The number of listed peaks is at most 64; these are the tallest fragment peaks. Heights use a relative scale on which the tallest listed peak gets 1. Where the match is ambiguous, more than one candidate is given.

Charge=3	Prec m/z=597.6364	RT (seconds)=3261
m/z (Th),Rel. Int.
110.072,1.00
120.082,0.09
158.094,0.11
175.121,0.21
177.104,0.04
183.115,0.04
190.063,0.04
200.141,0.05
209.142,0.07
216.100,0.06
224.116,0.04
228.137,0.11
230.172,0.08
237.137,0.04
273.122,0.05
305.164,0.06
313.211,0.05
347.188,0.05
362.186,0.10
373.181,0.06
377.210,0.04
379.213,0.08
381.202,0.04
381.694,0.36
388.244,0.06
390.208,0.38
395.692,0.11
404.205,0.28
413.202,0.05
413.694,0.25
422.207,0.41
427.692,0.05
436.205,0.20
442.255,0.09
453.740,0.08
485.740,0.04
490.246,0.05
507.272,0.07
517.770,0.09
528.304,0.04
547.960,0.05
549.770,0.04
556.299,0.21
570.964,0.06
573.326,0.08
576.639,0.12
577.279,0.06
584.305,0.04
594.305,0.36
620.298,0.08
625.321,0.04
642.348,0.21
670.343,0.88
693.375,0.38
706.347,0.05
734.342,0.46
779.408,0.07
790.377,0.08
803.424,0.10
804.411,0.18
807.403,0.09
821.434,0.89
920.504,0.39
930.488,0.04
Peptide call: (tmt)-M(ox)ENNHVQVSQGFR
Certainty: confident, 99%
PTMs: a TMT 6/10/11-plex tag on the N-terminus and oxidation on M1; Chemical formula: C72[13C]4H120N23[15N]O24S; Error: +7.9 ppm; Protein's organism: Desulfitobacterium hafniense; Stretches of unproven order: E2-N3, G11-F12
Ions assigned:
- 110.07: H immonium
- 120.08: F immonium
- 158.09: y1-NH3
- 175.12: y1
- 200.14: internal VQ-CO
- 209.14: internal HV-CO
- 216.10: internal SQ
- 228.14: internal VQ
- 230.17: cleaved tag
- 237.14: internal HV
- 273.12: internal SQG
- 305.16: y2-NH3
- 347.19: y6(2+)
- 362.19: y3-NH3
- 377.21: b1
- 379.21: y3
- 427.69: b5-NH3(2+)
- 436.21: b5(2+)
- 442.26: b2-CH4SO
- 485.74: b6(2+)
- 490.25: y4-NH3
- 507.27: y4
- 549.77: b7(2+)
- 556.30: b3-CH4SO
- 577.28: y5-NH3
- 594.31: y5
- 620.30: b3
- 670.34: b4-CH4SO
- 693.38: y6
- 706.35: a4
- 734.34: b4
- 803.42: y7-H2O
- 804.41: y7-NH3
- 807.40: b5-CH4SO
- 821.43: y7
- 920.50: y8

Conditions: The sample comes from Desulfitobacterium hafniense DCB-2. Sample conditions: strain: DCB-2; material: cells; extract: OFF-Gel peptide fraction; fraction: 10. Enzymatic digestion was performed using trypsin. Recorded with HCD fragmentation (instrument: Orbitrap Fusion Lumos).